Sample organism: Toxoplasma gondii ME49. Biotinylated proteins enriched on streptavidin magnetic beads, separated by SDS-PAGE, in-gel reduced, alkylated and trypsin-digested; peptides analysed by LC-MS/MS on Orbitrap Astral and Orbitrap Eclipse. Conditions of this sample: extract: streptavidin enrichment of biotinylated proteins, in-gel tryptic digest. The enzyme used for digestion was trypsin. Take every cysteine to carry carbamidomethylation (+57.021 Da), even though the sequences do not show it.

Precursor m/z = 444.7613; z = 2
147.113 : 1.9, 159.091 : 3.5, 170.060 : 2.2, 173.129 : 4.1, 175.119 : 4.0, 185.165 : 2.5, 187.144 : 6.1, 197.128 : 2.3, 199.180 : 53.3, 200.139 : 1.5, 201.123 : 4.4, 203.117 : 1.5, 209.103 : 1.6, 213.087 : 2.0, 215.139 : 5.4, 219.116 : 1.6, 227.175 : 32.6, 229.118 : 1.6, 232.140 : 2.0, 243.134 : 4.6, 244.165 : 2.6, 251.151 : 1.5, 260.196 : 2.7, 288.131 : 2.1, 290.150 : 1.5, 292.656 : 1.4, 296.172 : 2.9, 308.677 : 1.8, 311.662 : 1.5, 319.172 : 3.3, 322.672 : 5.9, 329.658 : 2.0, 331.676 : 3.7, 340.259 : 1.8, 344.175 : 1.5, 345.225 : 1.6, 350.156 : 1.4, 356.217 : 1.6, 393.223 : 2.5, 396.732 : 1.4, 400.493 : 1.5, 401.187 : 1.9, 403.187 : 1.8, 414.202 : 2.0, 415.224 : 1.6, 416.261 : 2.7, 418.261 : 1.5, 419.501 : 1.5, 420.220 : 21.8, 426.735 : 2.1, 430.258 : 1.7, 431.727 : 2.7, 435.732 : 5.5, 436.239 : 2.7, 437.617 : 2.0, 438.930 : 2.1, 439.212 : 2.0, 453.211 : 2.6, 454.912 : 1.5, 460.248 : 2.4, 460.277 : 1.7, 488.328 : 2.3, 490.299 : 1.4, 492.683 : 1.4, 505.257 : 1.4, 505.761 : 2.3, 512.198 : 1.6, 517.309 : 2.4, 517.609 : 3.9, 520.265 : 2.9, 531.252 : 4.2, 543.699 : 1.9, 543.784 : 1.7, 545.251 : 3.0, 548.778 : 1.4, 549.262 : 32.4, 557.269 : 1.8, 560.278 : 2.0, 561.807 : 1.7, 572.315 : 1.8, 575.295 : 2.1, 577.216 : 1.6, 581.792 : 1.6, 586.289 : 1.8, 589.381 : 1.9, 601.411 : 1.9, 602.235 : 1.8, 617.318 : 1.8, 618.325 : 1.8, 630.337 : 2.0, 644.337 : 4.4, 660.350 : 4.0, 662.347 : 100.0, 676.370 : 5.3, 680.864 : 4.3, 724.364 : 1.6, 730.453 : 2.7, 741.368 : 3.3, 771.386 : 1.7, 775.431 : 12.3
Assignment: LLLETSGR
How sure: 99%
Elemental formula: C38H69N11O13
Calculated mass: 887.5076 Da
Precursor error: +0.5 ppm
Matched intensity: 61%
Bond coverage: 7 of 7
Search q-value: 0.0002
Protein match: Mu1 adaptin (TGME49_289770, A0A125YND4)
Residues: 220-227
Precursor neutral mass: 887.508 Da
Order not shown by the fragments: none
Fragment ions: 175.119 y1+, 232.140 y2+, 319.172 y3+, 420.220 y4+, 549.262 y5+, 662.347 y6+, 331.676 y6++, 775.431 y7+, 227.175 b2+, 340.259 b3+, 531.252 y5-H2O+, 644.337 y6-H2O+, 322.672 y6-H2O++, 199.180 a2+, 215.139 int LE-CO, 243.134 int LE, 356.217 int LLE